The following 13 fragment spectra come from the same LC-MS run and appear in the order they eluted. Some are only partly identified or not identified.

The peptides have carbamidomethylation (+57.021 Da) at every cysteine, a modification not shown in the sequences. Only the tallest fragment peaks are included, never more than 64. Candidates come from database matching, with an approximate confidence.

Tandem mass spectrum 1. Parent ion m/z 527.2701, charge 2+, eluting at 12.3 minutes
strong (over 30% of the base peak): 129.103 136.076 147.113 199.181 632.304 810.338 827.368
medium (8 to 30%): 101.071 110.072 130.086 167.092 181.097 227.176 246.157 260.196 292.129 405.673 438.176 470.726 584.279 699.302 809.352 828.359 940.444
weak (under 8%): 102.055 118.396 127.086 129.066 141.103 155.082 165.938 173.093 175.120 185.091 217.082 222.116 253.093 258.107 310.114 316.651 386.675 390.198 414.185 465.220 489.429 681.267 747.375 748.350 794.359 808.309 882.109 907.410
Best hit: not identified

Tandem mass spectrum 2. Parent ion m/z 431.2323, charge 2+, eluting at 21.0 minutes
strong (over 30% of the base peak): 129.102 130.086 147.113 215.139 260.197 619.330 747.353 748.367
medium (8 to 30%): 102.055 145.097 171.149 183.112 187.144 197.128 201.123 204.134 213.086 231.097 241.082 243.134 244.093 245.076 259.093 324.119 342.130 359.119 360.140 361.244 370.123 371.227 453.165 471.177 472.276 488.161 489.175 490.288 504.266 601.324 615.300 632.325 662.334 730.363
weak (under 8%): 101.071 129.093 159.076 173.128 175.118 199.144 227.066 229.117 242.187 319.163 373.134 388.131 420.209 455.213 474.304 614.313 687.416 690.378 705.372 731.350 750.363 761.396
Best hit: LEEETIK
Conf.: confident, 98%
Not ruled out: nothing close
Cleavages seen: 6 of 6; Taxon: Bacillus amyloliquefaciens
Explained peaks: 102.055 immonium E, 129.102 y1-H2O+, 130.086 y1-NH3+, 147.113 y1+, 213.086 ET-H2O internal, 215.139 a2+, 231.097 ET internal, 241.082 EE-H2O internal, 242.187 y2-H2O+, 243.134 b2+, 259.093 EE internal, 260.197 y2+, 342.130 EET-H2O internal, 360.140 EET internal, 361.244 y3+, 472.276 y4-H2O+, 490.288 y4+, 601.324 y5-H2O+, 619.330 y5+, 730.363 y6-H2O+, 731.350 y6-NH3+, 748.367 y6+

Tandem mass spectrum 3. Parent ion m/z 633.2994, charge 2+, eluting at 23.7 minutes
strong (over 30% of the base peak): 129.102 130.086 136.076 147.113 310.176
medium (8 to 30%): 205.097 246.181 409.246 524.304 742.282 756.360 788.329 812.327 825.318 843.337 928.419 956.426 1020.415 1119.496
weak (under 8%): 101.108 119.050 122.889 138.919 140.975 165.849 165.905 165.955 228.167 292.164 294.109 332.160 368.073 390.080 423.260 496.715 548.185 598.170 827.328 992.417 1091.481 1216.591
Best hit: no confident match

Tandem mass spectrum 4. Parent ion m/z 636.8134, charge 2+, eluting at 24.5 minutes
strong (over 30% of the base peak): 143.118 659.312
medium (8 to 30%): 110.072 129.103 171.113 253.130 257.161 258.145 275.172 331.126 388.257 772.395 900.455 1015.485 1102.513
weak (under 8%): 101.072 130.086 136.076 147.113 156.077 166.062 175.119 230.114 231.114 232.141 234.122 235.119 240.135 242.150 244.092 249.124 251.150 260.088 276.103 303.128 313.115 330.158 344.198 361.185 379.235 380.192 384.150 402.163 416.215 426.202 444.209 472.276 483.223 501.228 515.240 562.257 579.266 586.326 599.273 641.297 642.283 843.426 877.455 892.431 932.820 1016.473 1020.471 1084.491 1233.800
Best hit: NSIEAVPSENGR
Conf.: tentative, 40%
Not ruled out: NSEIAVPSENGR - doubtful, 10%
The peaks leave doubt about the order of one residue pair.
Explained peaks for the leading candidate: 175.119 y1+, 232.141 y2+, 313.115 SEN-H2O internal, 330.158 y6++, 331.126 SEN internal, 416.215 a4+, 426.202 b4-H2O+, 444.209 b4+, 515.240 b5+, 562.257 y5+, 641.297 y6-H2O+, 642.283 y6-NH3+, 659.312 y6+

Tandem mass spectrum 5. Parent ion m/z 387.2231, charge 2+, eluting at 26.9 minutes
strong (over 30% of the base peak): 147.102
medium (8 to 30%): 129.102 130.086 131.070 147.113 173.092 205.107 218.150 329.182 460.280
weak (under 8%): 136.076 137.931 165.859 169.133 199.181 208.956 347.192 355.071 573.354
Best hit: EALLEAK
Conf.: fairly confident, 95%
Not ruled out: nothing close
Cleavages seen: 5 of 6; Taxon: Bacillus amyloliquefaciens
Explained peaks: 129.102 y1-H2O+, 130.086 y1-NH3+, 147.113 y1+, 173.092 a2+, 218.150 y2+, 329.182 y3-H2O+, 347.192 y3+, 460.280 y4+, 573.354 y5+

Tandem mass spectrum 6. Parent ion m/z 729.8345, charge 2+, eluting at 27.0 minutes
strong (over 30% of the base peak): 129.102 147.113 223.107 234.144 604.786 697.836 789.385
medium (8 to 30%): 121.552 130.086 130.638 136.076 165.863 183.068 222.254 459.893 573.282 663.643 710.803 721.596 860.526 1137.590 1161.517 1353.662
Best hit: no reliable match

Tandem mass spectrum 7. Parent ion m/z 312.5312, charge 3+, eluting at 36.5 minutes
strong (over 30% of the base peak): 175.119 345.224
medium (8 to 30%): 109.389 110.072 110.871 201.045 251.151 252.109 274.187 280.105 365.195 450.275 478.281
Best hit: IHNIAVIR
Conf.: leaning, 80%
Not ruled out: nothing close
Explained peaks: 110.072 immonium H, 175.119 y1+, 251.151 b2+, 252.109 HN internal, 365.195 b3+, 478.281 b4+

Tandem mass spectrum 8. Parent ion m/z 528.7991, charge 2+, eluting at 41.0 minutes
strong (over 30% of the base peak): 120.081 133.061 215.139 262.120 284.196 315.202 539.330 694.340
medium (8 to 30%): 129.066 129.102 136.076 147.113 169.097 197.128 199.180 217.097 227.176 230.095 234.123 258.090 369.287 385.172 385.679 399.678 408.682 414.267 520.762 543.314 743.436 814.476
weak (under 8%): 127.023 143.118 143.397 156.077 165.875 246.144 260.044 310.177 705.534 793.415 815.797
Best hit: EIASIEVPAK
Conf.: fairly confident, 85%
Not ruled out: nothing close
Cleavages seen: 6 of 9
Explained peaks: 129.102 y1-H2O+, 147.113 y1+, 215.139 a2+, 315.202 y3+, 414.267 y4+, 543.314 y5+, 743.436 y7+, 814.476 y8+

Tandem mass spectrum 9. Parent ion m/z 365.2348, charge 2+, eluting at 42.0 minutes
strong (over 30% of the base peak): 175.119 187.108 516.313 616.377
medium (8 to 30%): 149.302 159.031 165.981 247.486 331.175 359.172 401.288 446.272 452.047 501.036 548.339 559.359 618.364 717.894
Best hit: LGLSIAR
Conf.: fairly confident, 95%
Not ruled out: nothing close
Cleavages seen: 4 of 6
Explained peaks: 175.119 y1+, 446.272 y4+, 559.359 y5+, 616.377 y6+

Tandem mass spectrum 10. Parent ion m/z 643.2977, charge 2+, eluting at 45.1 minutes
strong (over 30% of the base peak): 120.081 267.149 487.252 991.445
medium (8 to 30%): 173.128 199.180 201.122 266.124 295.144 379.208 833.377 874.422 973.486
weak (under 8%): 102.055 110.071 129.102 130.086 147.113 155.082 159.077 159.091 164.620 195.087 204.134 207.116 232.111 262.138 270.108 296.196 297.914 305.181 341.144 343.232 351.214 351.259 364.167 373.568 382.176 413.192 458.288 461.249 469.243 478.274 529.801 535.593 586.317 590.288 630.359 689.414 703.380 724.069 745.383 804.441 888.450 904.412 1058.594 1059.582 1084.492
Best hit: none found

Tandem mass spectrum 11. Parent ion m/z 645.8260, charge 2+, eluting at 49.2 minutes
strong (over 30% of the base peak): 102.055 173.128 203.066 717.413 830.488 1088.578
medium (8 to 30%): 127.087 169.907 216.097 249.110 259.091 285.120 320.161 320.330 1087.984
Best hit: SDEEIALEGISK
Conf.: fairly confident, 85%
Not ruled out: nothing close
Cleavages seen: 3 of 11; Taxon: Bacillus amyloliquefaciens
Explained peaks: 102.055 immonium E, 203.066 b2+, 717.413 y7+, 830.488 y8+, 1088.578 y10+

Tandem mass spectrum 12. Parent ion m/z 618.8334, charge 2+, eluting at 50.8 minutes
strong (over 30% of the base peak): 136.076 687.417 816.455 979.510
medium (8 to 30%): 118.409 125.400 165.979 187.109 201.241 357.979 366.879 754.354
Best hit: SGIYEQTGLLR
Conf.: fairly confident, 90%
Not ruled out: nothing close
Cleavages seen: 3 of 10
Explained peaks: 136.076 immonium Y, 687.417 y6+, 816.455 y7+, 979.510 y8+

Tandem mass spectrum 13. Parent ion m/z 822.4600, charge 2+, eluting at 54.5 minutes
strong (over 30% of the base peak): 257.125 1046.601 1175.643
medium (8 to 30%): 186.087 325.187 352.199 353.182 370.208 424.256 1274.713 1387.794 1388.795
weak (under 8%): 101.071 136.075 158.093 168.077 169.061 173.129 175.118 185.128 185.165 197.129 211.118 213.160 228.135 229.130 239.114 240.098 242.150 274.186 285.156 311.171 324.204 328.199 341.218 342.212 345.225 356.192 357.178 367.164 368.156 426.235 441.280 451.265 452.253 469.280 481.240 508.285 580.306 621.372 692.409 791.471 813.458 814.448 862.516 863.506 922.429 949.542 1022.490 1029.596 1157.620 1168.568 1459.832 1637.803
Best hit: no reliable match

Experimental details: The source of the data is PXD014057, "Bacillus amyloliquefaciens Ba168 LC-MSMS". The sample comes from Bacillus amyloliquefaciens. The sample: strain: Ba168 (CGMCC 6462); material: culture supernatant proteins; medium: inorganic nitrogen medium (glucose, ammonium sulfate); time: 72 h; extract: ammonium sulfate precipitate, tryptic digest. Proteolysis: trypsin. Spectra were acquired on Q Exactive.